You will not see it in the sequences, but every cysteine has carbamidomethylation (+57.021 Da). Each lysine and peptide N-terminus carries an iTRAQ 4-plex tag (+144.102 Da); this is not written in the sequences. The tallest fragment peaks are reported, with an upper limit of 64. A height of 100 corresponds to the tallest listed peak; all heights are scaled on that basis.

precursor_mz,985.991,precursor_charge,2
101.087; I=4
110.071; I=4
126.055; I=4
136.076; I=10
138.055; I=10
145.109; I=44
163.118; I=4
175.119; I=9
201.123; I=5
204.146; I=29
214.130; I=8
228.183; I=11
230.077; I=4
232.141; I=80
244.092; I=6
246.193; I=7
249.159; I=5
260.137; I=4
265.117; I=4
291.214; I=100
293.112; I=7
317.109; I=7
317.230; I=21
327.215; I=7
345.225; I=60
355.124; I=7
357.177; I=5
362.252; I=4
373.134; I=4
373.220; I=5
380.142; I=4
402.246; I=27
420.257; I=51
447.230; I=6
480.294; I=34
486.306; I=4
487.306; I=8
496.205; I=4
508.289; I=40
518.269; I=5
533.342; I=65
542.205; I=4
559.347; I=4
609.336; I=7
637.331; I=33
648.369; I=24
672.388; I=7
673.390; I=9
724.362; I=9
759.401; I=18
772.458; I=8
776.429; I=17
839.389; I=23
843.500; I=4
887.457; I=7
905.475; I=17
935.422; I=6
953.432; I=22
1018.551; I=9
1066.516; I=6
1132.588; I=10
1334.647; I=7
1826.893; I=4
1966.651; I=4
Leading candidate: SLYESDNLEQDLEK
How sure: 0.99
Monoisotopic mass: 1969.9724 Da
Cleavages seen: 13 of 13
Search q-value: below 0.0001
Observed mass: 1969.967 Da
Ion assignments: 291.214 = y1 | 232.141 = b1 | 533.342 = y3 | 345.225 = b2 | 420.257 = y2 | 145.109 = intact tag | 508.289 = b3 | 480.294 = a3 | 637.331 = b4 | 204.146 = a1 | 402.246 = y2-H2O | 648.369 = y4 | 839.389 = b6 | 953.432 = b7 | 317.230 = a2 | 759.401 = y5-NH3 | 776.429 = y5 | 905.475 = y6 | 136.076 = imm(Y) | 1132.588 = y8 | 724.362 = b5 | 1018.551 = y7 | 609.336 = a4 | 1334.647 = y10 | 355.124 = internal-EQD-H2O | 887.457 = y6-H2O | 317.109 = internal-SDN | 293.112 = internal-YE | 327.215 = b2-H2O | 1066.516 = b8 | 244.092 = internal-QD | 935.422 = b7-H2O | 357.177 = internal-NLE | 265.117 = internal-YE-CO | 230.077 = internal-DN | 373.134 = internal-EQD | 380.142 = internal-YES

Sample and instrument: Source species: Mus musculus. Cleaved with trypsin. Instrument | Q Exactive.